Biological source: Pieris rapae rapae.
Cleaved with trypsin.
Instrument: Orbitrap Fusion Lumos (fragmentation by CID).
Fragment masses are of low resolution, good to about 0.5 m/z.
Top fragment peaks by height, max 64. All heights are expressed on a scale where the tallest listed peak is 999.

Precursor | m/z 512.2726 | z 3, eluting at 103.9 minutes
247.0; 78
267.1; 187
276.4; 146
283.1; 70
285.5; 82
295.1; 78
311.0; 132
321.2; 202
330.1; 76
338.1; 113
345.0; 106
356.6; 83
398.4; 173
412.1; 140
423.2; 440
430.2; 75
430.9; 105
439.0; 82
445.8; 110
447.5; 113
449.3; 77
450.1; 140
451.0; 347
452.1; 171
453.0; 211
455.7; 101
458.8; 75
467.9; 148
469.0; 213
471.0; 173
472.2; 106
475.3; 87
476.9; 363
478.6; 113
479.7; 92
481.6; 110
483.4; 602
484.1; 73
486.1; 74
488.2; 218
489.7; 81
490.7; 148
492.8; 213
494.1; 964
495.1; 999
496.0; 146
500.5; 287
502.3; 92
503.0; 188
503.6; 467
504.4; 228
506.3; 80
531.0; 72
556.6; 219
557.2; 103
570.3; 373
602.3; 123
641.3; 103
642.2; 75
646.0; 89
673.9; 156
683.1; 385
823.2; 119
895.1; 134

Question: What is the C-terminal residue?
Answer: Arginine (R)

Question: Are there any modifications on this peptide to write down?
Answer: No modification to report.

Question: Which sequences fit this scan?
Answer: AVVFASTFAAFFTR, probability 0.99

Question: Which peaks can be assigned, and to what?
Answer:
483.4 → b10²⁺
423.2 → y3
683.1 → y12²⁺
570.3 → y4
488.2 → b5
641.3 → y5
557.2 → b6-H2O or b11²⁺
430.2 → y7²⁺

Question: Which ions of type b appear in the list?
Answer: b5 and b10.

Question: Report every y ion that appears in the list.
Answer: y3, y4, y5, y7 and y12.

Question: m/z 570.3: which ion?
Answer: m/z 570.3 is identified as y4, representing the last 4 residues (FFTR), charge 1+.